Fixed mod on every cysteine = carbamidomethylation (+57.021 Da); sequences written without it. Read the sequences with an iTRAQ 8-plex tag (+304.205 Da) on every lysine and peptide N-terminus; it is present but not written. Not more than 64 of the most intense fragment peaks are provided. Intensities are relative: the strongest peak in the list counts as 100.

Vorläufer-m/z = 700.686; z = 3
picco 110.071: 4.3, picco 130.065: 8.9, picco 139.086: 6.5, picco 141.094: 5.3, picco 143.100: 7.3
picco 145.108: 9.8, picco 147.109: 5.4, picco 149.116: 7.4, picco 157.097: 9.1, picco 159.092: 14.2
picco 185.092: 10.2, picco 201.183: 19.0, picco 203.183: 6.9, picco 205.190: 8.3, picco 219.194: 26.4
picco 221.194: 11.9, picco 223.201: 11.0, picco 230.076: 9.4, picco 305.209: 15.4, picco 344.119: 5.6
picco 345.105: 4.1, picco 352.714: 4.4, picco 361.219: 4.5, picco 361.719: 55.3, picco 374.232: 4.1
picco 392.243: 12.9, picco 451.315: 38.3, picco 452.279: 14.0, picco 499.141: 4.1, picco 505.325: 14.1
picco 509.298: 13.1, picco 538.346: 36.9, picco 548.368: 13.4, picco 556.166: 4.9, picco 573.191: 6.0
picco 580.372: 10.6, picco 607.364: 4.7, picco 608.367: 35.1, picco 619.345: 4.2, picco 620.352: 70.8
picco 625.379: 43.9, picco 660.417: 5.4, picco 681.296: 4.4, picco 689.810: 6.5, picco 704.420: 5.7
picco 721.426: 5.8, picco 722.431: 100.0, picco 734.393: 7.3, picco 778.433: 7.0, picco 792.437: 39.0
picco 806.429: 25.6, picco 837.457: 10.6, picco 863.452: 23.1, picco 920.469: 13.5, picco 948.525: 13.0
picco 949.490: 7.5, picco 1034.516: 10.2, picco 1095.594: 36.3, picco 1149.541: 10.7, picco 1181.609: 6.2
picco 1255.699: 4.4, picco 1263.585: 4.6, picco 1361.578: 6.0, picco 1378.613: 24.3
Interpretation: SLDWGGNDNDPSSK
Reliability: high
PTMs: only the fixed ones
Formula: C75[13C]14H138N24[15N]2O32
Calculated monoisotopic mass: 2099.0381 Da
Explained intensity: 60%
Bonds covered: 13 of 13
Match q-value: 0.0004
Source protein: AAA+ ATPase domain-containing protein (PHATRDRAFT_42728, B7FPB9)
Location: 139-152
Marked peaks: 451.315 = y1, 538.346 = y2, 625.379 = y3, 722.431 = y4, 361.719 = y4²⁺, 837.457 = y5, 392.243 = b1, 505.325 = b2, 620.352 = b3, 806.429 = b4, 863.452 = b5, 920.469 = b6, 1034.516 = b7, 1149.541 = b8, 1263.585 = b9, 1378.613 = b10, 607.364 = y3-H2O, 704.420 = y4-H2O, 352.714 = y4-H2O²⁺, 1361.578 = b10-NH3, 778.433 = a4, 157.097 = PS-CO internal, 185.092 = PS internal, 230.076 = ND internal, 344.119 = NDN internal, 345.105 = DND internal, 159.092 = immonium W, 305.209 = tag ion

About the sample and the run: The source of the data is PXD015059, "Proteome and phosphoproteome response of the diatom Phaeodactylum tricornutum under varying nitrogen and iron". The specimen is from Phaeodactylum tricornutum. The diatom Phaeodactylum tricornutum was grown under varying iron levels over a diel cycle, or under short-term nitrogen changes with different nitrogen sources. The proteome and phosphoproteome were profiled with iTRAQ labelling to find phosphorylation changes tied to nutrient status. Sample conditions: material: cells. The proteins underwent trypsin digestion. These spectra were measured on LTQ Orbitrap Velos.